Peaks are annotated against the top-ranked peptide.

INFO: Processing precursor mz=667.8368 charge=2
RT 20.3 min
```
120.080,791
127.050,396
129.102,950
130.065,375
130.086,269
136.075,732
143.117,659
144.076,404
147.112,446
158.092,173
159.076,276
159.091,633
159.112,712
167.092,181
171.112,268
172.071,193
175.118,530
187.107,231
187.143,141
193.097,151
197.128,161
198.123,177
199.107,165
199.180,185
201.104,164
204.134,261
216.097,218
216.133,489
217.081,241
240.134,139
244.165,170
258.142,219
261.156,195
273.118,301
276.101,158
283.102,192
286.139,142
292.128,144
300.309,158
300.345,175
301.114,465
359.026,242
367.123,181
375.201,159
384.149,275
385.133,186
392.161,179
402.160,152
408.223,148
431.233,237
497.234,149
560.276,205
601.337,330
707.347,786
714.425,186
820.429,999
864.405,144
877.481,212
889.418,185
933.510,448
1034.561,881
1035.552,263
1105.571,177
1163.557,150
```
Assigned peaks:
175.118  y1
431.233  y3
560.276  y4
707.347  y5
820.429  y6
933.510  y7
1034.561  y8
172.071  b1
301.114  b2
402.160  b3
158.092  y1-NH3
283.102  b2-H2O
384.149  b3-H2O
385.133  b3-NH3
497.234  b4-H2O
144.076  a1
273.118  a2
120.080  imm F
What it could be: {"[Carbamidomethyl]-NETILFEQQR": 0.75, "NE[Carbamidomethyl]TILFEQQR": 0.10}
Too few site-determining ions to place the modification firmly.
Source protein: ATP synthase subunit b, chloroplastic (atpF, P56759)
Precursor neutral mass: 1333.659 Da

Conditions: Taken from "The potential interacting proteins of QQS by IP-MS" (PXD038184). Source organism: Arabidopsis thaliana. Sample conditions: material: anthers; time: flower stage 12-15; extract: immunoprecipitate. Enzymatic digestion was performed using trypsin. Which instrument and fragmentation? LTQ and HCD.